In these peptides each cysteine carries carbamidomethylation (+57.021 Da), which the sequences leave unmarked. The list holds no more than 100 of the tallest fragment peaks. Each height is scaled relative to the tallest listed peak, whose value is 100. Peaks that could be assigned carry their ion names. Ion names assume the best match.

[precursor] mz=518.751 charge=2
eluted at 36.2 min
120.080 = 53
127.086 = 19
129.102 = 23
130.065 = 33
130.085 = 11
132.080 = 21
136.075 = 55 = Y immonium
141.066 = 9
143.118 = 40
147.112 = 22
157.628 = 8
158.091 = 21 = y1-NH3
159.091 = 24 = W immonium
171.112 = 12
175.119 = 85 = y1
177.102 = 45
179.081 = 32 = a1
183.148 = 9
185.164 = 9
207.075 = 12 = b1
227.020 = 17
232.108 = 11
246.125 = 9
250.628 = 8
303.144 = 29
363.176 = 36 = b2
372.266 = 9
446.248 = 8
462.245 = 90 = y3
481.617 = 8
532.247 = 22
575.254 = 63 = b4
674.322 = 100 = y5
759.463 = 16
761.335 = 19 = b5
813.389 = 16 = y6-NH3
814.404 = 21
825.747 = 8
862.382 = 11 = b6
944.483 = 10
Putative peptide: [Carbamyl]-YRPDWTR
Match confidence: probable
Runners-up: none found
Elemental formula: C46H65N15O13
Theoretical neutral mass: 1035.4886 Da
Bonds covered: 5 of 6
Source protein: DNA repair protein XRCC1 (XRCC1, P18887)
Residues: 349-355
Protein's organism: Homo sapiens

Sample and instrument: Species of origin: Homo sapiens. Recorded for this sample: strain: HepG2-NTCP-K7; material: cell extract; time: 5 min; extract: streptavidin bead pull-down, urea elution. The peptides result from digestion with trypsin. Recorded with HCD fragmentation (instrument: Orbitrap Exploris 480).